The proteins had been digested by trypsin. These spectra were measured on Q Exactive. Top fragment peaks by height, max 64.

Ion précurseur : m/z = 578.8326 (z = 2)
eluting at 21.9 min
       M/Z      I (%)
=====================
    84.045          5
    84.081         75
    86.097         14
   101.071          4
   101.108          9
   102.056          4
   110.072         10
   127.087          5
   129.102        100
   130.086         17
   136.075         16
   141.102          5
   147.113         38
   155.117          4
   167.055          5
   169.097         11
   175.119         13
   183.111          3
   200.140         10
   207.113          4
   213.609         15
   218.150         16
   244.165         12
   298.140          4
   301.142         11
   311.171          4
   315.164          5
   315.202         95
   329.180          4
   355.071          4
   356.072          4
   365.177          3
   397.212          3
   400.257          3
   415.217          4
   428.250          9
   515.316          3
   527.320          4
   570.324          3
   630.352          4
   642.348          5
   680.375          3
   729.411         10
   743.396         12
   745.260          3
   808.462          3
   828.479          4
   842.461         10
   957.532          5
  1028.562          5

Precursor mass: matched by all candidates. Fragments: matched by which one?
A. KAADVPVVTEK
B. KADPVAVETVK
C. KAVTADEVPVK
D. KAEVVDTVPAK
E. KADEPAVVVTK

Option D, KAEVVDTVPAK. Matched fragment ions of the b and y series: 4 for A, 5 for B, 5 for C, 16 for D and 5 for E.

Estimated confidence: 0.99
Marked peaks: 84.05: immonium E-H2O, 84.08: immonium K-NH3, 101.11: a1, 102.06: immonium E, 129.10: y1-H2O, 130.09: y1-NH3, 141.10: internal PA-CO, 147.11: y1, 169.10: internal PA, 183.11: b2-NH3, 200.14: b2, 218.15: y2, 311.17: b3-H2O, 315.20: y3, 329.18: b3, 400.26: a4, 415.22: internal VVDT, 428.25: b4, 515.32: y5, 527.32: b5, 570.32: parent-NH3++, 630.35: y6, 642.35: b6, 729.41: y7, 743.40: b7, 828.48: y8, 842.46: b8, 957.53: y9, 1028.56: y10